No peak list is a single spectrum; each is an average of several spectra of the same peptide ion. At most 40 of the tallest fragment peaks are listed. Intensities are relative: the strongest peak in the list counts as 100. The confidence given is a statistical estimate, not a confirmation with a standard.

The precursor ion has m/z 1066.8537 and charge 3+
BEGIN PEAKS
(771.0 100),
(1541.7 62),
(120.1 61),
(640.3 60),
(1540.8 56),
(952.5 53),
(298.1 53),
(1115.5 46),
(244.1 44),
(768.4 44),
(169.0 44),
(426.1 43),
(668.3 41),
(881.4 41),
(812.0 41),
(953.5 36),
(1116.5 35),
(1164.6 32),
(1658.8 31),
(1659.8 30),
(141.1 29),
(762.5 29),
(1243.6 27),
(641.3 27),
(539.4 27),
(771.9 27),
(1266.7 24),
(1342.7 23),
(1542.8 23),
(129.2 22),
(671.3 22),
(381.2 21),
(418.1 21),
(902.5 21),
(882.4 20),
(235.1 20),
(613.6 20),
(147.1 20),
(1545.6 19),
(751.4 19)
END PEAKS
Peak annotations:
mz,ion
771.0,y14²⁺
1541.7,y14 13C
120.1,immonium F
640.3,y6
1540.8,y14
952.5,y9
1115.5,y10 or y20²⁺
244.1,y2
768.4,y7
668.3,b6
881.4,y8
812.0,y22³⁺
953.5,y9 13C
1658.8,b15
1659.8,b15 13C
1243.6,y11
641.3,y6 13C
539.4,y5
129.2,y1-H2O
671.3,b12²⁺
381.2,y3
418.1,b4
882.4,y8 13C
147.1,y1
1545.6,b14
751.4,y7-NH3
Possible sequences:
- GFNVLHPM[Oxidation]GWDAFGLPAEQYAIQTGTHPK (uncertain, 55%)
- GFNVLHPMGW[Oxidation]DAFGLPAEQYAIQTGTHPK (uncertain, 45%)

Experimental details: Species sampled: Zea mays. The fragments were produced by HCD. The fragment scans are low resolution (about ±0.5 m/z).